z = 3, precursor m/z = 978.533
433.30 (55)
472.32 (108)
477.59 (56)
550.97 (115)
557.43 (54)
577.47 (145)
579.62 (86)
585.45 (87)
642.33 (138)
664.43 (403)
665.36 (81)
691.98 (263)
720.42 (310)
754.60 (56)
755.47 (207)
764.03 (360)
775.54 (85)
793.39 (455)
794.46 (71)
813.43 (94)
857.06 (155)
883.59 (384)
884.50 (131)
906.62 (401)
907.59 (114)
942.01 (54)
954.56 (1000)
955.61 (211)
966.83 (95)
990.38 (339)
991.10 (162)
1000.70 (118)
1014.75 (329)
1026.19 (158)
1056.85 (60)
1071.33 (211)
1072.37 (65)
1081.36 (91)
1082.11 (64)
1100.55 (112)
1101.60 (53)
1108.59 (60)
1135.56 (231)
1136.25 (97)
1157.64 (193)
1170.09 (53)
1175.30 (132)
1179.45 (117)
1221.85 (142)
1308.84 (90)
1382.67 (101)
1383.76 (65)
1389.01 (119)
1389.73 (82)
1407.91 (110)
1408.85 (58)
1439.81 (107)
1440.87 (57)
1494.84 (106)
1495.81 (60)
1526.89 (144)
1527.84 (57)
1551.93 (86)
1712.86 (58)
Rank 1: [TMT6plex]-GGQIGLQAPGLSVSGPQGH[Carbamidomethyl]LESGSGK[TMT6plex]
Confidence: 0.90
Modified residues: a TMT 6/10/11-plex tag on the N-terminus, carbamidomethylation on H19 and a TMT 6/10/11-plex tag on K26 | Calculated monoisotopic mass: 2932.5772 Da | Taxon: Homo sapiens | Precursor neutral mass: 2932.577 Da | Order taken from the database: G1-Q3, P16-Q17, G23-S24, G25-K26
Annotated peaks: 954.56 is b8; 793.39 is y6; 664.43 is y5; 906.62 is y7; 883.59 is b7; 764.03 is y13^2+; 990.38 is y18^2+; 1014.75 is b19^2+; 720.42 is y12^2+; 691.98 is y11^2+; 1135.56 is b21^2+; 1071.33 is b20^2+; 955.61 is b8 M+1; 755.47 is b6; 1157.64 is y9; 1026.19 is y19^2+; 857.06 is y15^2+; 577.47 is y4; 1526.89 is y13; 1221.85 is b11; 642.33 is b5; 1175.30 is y22^2+; 884.50 is b7 M+1; 1179.45 is b22^2+; 550.97 is y8^2+; 907.59 is y7 M+1; 1100.55 is y8; 1407.91 is b13; 472.32 is b3; 1439.81 is y12; 1494.84 is b14; 1382.67 is y11; 813.43 is y14^2+; 1308.84 is b12; 585.45 is b4; 579.62 is y9^2+; 1551.93 is b15; 775.54 is y6-H2O; 665.36 is y5 M+1; 794.46 is y6 M+1; 1383.76 is y11 M+1; 1495.81 is b14 M+1; 1108.59 is b10; 1408.85 is b13 M+1; 1712.86 is y15; 1440.87 is y12 M+1; 1527.84 is y13 M+1; 433.30 is y2; 557.43 is a4; 942.01 is y17^2+; 1101.60 is y8 M+1; 1170.09 is b22-H2O^2+

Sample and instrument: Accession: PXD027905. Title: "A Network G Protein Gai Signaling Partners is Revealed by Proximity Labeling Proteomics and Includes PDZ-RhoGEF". The sample was sourced from Homo sapiens. Protein digestion was performed with trypsin. The measurements used Orbitrap Fusion as the mass spectrometer and CID for fragmentation. Fragment tolerance: 0.5 m/z.